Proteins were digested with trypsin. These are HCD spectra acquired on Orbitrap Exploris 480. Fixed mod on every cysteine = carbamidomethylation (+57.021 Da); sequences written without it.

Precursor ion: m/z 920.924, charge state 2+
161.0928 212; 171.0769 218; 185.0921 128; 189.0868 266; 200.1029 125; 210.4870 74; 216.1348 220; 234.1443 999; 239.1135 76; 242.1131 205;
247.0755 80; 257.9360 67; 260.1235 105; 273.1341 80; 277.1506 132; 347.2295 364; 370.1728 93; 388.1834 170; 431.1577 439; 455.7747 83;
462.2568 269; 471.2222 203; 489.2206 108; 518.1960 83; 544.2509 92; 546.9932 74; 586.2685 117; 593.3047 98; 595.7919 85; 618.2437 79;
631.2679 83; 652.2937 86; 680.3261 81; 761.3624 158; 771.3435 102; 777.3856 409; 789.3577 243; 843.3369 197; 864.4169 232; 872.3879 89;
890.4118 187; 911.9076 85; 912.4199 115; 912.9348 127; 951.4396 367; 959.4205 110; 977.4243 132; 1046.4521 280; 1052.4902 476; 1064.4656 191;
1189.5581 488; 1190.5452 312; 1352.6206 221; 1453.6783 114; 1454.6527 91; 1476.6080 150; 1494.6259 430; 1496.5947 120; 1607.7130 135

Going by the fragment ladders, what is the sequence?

A neutral mass of 1839.833 Da follows from the precursor at m/z 920.924 with charge 2+.

Series: y; read from: C-terminus; start: water plus a proton (19.018):
y2 234.1443: +215.1265 = a gap that could be K + S
y3 347.2295: +113.0852 = L/I
y4 462.2568: +115.0273 = D
y5 593.3047: +131.0479 = M
y6 680.3261: +87.0214 = S
y7 777.3856: +97.0595 = P
y8 864.4169: +87.0313 = S
y9 951.4396: +87.0227 = S
y10 1052.4902: +101.0506 = T
y11 1189.5581: +137.0679 = H
y12 1352.6206: +163.0625 = Y
y13 1453.6783: +101.0577 = T
Mass difference, last y ion to MH+: 387.16 = unidentified residues

The b-ion series, read from the N-terminus, with a start of 1.007 (one proton):
b2 189.0868: +188.0795 = a gap that could be G + M, or S + T
b3 260.1235: +71.0367 = A
b4 388.1834: +128.0599 = Q
b5 489.2206: +101.0372 = T
b6 652.2937: +163.0731 = Y
b7 789.3577: +137.0640 = H
b8 890.4118: +101.0541 = T
b9 977.4243: +87.0125 = S
b10 1064.4656: +87.0413 = S
b(n) 1494.6259: +430.1603 = unidentified residues
b(n) 1607.7130: +113.0871 = L/I
From: last b ion; to: whole peptide (MH+ - H2O); difference: 215.12 = a gap that could be K + S

So far the sequence reads (188.0795 Da)AQTYHTSSPSMDL(215.1265 Da), with masses in place of the unread parts. Any L could be I.

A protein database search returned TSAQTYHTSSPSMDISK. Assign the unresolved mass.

Gap 188.0795 -> TS (188.080)
Gap 215.1265 -> SK (215.127)
Total: 1839.831 Da calculated, 1839.833 Da from the precursor.

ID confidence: 0.99
Explained peaks: [(161.0928, "a2"), (171.0769, "b2-H2O"), (185.0921, "int SP"), (189.0868, "b2"), (200.1029, "int AQ"), (216.1348, "y2-H2O"), (234.1443, "y2"), (239.1135, "int HT"), (242.1131, "b3-H2O"), (247.0755, "int MD"), (260.1235, "b3"), (347.2295, "y3"), (370.1728, "b4-H2O"), (388.1834, "b4"), (431.1577, "int PSMD"), (462.2568, "y4"), (471.2222, "b5-H2O"), (489.2206, "b5"), (586.2685, "y11-H2O++"), (593.3047, "y5"), (652.2937, "b6"), (680.3261, "y6"), (761.3624, "a7"), (771.3435, "b7-H2O"), (777.3856, "y7"), (789.3577, "b7"), (864.4169, "y8"), (872.3879, "b8-H2O"), (890.4118, "b8"), (911.9076, "parent-H2O++"), (912.4199, "parent-NH3++"), (951.4396, "y9"), (959.4205, "b9-H2O"), (977.4243, "b9"), (1046.4521, "b10-H2O"), (1052.4902, "y10"), (1064.4656, "b10"), (1189.5581, "y11"), (1352.6206, "y12"), (1453.6783, "y13"), (1476.6080, "b14-H2O"), (1494.6259, "b14"), (1607.7130, "b15")]